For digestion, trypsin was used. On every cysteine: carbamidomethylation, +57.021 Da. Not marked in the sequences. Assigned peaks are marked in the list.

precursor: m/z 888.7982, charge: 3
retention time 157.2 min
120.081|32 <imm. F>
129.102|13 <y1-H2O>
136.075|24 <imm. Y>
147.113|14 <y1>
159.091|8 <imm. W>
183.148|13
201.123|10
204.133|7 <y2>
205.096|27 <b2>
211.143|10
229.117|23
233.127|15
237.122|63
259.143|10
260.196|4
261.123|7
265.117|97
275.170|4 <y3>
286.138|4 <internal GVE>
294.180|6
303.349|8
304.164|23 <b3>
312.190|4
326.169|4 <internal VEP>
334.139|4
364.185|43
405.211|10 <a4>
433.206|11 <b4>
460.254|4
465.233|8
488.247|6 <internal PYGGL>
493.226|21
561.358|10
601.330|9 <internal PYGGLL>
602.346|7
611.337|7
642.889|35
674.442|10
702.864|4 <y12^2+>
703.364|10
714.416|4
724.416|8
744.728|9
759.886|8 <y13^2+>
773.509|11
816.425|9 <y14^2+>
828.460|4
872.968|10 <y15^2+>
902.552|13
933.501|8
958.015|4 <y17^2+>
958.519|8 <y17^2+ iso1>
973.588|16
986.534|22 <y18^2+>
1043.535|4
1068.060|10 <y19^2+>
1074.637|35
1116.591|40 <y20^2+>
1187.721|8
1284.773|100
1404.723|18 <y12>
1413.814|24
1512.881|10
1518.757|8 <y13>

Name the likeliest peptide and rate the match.
FGVEPYGGLLLNPWFDRDLSLAGK (near certain, 99%)

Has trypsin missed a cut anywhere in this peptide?
1: after R17.

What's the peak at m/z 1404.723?
It is y12 at m/z 1404.723: the last 12 residues (PWFDRDLSLAGK), charge 1+.